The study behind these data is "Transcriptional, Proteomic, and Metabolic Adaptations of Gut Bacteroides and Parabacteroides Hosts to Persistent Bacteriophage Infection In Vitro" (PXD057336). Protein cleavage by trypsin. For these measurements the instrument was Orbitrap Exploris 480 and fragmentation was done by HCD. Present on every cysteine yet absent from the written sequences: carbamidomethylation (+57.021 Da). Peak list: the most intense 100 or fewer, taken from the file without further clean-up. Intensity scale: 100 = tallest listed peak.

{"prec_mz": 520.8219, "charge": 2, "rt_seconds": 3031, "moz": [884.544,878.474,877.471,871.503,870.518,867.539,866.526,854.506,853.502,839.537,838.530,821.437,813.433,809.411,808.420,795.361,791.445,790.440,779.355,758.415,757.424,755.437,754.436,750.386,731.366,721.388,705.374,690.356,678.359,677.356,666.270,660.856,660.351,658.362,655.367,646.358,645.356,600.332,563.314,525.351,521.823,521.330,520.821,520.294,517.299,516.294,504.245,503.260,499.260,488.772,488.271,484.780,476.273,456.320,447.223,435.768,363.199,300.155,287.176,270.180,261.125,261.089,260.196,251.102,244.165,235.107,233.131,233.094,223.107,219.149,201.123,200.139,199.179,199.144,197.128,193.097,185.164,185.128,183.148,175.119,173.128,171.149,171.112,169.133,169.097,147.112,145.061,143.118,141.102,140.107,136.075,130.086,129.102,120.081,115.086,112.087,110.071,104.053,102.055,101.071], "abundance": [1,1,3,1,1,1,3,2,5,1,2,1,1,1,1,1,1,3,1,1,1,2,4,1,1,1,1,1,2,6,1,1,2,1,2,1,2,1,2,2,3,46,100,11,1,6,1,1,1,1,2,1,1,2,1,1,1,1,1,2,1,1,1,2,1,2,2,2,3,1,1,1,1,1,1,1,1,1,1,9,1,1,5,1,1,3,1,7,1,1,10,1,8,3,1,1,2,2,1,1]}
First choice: AVVVRPPFR, probability 0.85; anything else, probability 0.15
Modifications: none
Theoretical neutral mass: 1039.6291 Da
Mass error: +0.2 ppm
Cleavages seen: 4 of 8
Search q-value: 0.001
Source protein: Aminomethyltransferase (gcvT, A0A6N2WRB9)
Taxon: Bacteroides intestinalis
Precursor neutral mass: 1039.629 Da
Order not fixed by the main ion series: A1-V2, V4-R5, P6-F8
Peaks accounted for:
520.82 → precursor^2
175.12 → y1
143.12 → a2
516.29 → y4
171.11 → b2
853.50 → y7-NH3
754.44 → y6-NH3
866.53 → b8
120.08 → imm F
655.37 → y5-NH3
838.53 → a8
270.18 → b3
525.35 → b5
854.51 → y7-NH3 M+1
755.44 → y6-NH3 M+1
870.52 → y7
517.30 → y4 M+1
112.09 → imm R-NH3
435.77 → y7^2
499.26 → y4-NH3
839.54 → a8 M+1
Likely interfering peptide: YSINSLSTR [z=2] - b2 251.10, y3 363.20, y5 563.31, y6 677.36, y7 790.44, y8 877.47